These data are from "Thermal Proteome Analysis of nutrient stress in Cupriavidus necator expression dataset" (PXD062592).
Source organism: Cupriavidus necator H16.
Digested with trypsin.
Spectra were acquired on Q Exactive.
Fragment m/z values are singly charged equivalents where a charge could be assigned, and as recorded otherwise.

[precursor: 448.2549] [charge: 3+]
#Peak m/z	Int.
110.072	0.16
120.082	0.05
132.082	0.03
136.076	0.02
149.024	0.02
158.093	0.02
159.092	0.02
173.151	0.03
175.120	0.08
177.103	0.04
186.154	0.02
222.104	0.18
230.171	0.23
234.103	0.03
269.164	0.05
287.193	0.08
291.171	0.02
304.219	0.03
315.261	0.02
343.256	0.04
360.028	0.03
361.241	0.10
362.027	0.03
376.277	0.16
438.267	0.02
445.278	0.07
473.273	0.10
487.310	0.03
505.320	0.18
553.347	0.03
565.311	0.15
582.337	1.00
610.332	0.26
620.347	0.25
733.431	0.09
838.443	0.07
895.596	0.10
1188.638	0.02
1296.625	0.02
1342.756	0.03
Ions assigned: 376.277 -> y1; 505.320 -> y2; 620.347 -> y3; 733.431 -> y4; 287.193 -> b1; 473.273 -> b2; 610.332 -> b3; 838.443 -> b5; 487.310 -> y2-H2O; 445.278 -> a2; 582.337 -> a3; 1342.756 -> precursor; 110.072 -> imm(H); 159.092 -> imm(W); 230.171 -> whole tag
Proposed sequence: (tmt)-GWHLDEK(tmt)
Est. probability: 0.99
Runners-up: none found
Modifications: a TMT 6/10/11-plex tag on the N-terminus and a TMT 6/10/11-plex tag on K7 | Calculated mass: 1341.7447 Da | Precursor error: -1.3 ppm | Share of listed intensity explained: 70% | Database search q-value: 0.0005 | Source protein: Malate synthase (aceB, Q0K9K7) | Position in protein: 166-172 | Taxon: Cupriavidus necator | Observed mass: 1341.743 Da | Order not fixed by the main ion series: none